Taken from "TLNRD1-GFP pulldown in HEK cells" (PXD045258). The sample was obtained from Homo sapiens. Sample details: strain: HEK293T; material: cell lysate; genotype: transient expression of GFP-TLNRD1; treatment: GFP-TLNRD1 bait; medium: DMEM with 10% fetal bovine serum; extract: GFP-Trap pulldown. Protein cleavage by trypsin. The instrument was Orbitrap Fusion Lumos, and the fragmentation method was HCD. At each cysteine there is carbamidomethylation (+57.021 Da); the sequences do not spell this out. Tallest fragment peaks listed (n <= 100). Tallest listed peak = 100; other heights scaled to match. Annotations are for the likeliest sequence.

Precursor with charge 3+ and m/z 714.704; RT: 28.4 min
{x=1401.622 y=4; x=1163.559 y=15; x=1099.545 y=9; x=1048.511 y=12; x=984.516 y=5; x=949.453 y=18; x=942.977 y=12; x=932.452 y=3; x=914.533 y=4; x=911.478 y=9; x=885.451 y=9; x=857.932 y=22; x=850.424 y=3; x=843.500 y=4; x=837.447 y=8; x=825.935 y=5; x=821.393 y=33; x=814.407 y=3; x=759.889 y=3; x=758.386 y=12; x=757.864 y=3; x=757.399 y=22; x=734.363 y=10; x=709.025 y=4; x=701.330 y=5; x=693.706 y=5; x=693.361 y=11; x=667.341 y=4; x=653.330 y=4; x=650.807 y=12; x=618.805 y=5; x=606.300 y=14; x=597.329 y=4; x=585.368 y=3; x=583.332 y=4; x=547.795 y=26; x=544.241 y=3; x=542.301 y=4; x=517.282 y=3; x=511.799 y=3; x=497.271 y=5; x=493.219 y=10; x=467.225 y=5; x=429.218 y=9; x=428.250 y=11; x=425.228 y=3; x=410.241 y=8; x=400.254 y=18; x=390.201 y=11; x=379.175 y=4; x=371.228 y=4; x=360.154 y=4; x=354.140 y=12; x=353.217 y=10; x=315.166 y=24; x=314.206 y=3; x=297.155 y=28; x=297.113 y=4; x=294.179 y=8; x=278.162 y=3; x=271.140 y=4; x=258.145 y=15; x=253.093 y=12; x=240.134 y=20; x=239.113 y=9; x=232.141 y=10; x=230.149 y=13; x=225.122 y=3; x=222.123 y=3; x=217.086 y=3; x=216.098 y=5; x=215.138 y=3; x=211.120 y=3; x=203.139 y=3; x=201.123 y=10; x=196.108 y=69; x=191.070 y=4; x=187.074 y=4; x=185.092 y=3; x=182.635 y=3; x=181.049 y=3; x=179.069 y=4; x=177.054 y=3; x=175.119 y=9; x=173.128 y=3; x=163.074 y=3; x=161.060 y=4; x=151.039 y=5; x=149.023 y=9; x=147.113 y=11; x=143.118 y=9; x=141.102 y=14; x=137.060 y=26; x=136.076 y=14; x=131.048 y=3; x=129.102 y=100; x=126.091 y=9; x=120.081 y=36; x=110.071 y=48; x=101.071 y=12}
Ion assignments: y1 175.119; y2 232.141; y3 379.175; y4 493.219; y5 606.300; y6 734.363; y7 821.393; y8 949.453; y9 1048.511; y10 1163.559; y11++ 650.807; y12++ 701.330; y13++ 757.864; y14++ 814.407; y15++ 857.932; y17++ 942.977; b2 258.145; b3 315.166; b4 428.250; b7++ 371.228; b10++ 547.795; b11++ 597.329; y4-CH4SO 429.218; y5-CH4SO 542.301; y7-CH4SO 757.399; y8-CH4SO 885.451; y9-CH4SO 984.516; y10-CH4SO 1099.545; y11-CH4SO++ 618.805; y15-CH4SO++ 825.935; b2-H2O 240.134; b3-H2O 297.155; b4-H2O 410.241; b5-H2O 497.271; a2 230.149; a4 400.254; p-NH3+++ 709.025; int(LSI) 314.206; int(THD) 354.140; int(LTHD) 467.225; immonium Q 101.071; immonium H 110.071
Rank 1: TK[+27.9949]GLSILTHDVQSQLNM[+15.9949]GR
Chance of being right: 35%
Also possible: [+27.9949]-TKGLSILTHDVQSQLNM[+15.9949]GR [35%]; T[+27.9949]KGLSILTHDVQSQLNM[+15.9949]GR [15%]
These differ only in where the modification sits.
Protein's organism: Homo sapiens; Precursor neutral mass: 2141.090 Da